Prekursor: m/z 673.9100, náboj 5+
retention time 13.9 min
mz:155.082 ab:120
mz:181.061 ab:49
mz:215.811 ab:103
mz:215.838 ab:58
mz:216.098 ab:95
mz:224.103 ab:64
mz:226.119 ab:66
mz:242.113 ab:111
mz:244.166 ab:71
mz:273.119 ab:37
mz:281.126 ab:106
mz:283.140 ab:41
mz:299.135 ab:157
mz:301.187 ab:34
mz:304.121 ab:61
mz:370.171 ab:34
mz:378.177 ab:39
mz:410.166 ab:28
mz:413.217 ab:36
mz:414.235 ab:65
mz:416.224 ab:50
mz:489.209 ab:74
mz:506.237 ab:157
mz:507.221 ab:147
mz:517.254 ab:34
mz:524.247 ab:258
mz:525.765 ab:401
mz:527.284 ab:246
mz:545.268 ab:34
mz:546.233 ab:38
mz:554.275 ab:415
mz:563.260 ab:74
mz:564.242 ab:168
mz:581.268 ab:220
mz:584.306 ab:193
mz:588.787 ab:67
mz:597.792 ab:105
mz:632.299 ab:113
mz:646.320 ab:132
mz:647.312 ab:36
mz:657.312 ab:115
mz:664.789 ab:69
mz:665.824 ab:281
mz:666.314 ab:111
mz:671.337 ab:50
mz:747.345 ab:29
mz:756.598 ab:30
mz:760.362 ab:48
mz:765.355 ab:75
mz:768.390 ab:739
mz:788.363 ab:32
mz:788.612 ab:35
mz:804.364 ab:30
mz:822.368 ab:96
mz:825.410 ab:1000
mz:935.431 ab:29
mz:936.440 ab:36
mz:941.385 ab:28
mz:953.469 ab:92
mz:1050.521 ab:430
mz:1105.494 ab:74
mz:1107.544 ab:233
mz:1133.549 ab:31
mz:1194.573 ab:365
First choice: SQGASGSSHGYHPSAHQPHQHGPLYQSESGPR
Confidence: 60%
Close rivals: anything else (prob. 40%)
Marked peaks: 632.299 -> y(6); 216.098 -> b(2); 416.224 -> y(4); 760.362 -> y(7); 273.119 -> b(3); 545.268 -> y(5); 788.363 -> y(14)-NH3²⁺; 1133.549 -> y(10)

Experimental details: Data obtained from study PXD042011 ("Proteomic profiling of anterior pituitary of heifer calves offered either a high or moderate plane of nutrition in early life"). Sample from Bos taurus. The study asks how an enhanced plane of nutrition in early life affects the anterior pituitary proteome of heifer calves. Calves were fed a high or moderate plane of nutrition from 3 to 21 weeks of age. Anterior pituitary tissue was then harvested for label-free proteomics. Recorded for this sample: material: anterior pituitary; time: 21 weeks of age. Proteins were subjected to digestion with trypsin. Acquired on Q Exactive HF with HCD.